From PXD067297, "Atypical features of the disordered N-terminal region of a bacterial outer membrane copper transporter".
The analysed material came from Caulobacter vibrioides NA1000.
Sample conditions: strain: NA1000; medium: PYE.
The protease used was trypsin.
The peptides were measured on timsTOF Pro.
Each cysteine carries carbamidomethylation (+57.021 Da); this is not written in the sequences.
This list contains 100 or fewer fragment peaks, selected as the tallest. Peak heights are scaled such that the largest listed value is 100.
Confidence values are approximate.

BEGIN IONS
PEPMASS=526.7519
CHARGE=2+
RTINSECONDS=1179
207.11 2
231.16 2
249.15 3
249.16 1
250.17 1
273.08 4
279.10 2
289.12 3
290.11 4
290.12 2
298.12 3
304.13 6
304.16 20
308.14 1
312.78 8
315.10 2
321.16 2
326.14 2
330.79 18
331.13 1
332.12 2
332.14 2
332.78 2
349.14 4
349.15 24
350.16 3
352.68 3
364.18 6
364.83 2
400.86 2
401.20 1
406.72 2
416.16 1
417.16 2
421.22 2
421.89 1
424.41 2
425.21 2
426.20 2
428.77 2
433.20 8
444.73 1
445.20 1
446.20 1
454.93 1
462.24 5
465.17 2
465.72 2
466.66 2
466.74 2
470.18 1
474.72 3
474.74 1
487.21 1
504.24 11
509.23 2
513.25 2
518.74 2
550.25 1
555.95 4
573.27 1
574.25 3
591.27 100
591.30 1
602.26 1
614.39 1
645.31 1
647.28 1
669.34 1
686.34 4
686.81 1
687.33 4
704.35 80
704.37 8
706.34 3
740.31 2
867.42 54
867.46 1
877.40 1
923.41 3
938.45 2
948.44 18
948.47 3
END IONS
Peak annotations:
* 304.16 = y2
* 433.20 = y3
* 504.24 = y4
* 591.27 = y5
* 704.35 = y6
* 352.68 = y6^2
* 867.42 = y7
* 938.45 = y8
* 349.15 = b3
* 462.24 = b4
* 487.21 = y4-17
* 573.27 = y5-18
* 574.25 = y5-17
* 686.34 = y6-18
* 687.33 = y6-17
* 425.21 = y7-18^2
* 332.12 = b3-17
* 321.16 = a3
* 364.18 = internal YLS
* 401.20 = internal LSAE
* 417.16 = internal SAEE
Best candidate: NAYLSAEER
Probability correct: 99%
Formula: C44H69N13O17 | Precursor error: -4.0 ppm | Share of listed intensity explained: 66% | Cleavages seen: 7 of 8 | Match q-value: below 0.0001 | Protein match: Pantothenate synthetase (panC, Q9A6C8) | Neutral mass: 1051.489 Da | Stretches of unproven order: E8-R9